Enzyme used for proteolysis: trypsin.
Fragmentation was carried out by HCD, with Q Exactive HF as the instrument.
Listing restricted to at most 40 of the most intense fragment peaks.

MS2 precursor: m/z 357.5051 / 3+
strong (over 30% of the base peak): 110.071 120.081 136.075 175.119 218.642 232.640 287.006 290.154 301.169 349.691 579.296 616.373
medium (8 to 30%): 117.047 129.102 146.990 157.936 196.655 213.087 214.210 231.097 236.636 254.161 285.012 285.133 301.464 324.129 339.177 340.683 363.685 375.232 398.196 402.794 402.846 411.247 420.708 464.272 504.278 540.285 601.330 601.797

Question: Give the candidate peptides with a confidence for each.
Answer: {"RLGHDFNPD": "high"}

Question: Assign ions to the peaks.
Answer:
m/z 110.071: immonium H
m/z 120.081: immonium F
m/z 213.087: y(2)-H2O
m/z 231.097: y(2)
m/z 232.640: b(4)++
m/z 290.154: b(5)++
m/z 363.685: b(6)++
m/z 420.708: b(7)++
m/z 464.272: b(4)
m/z 579.296: b(5)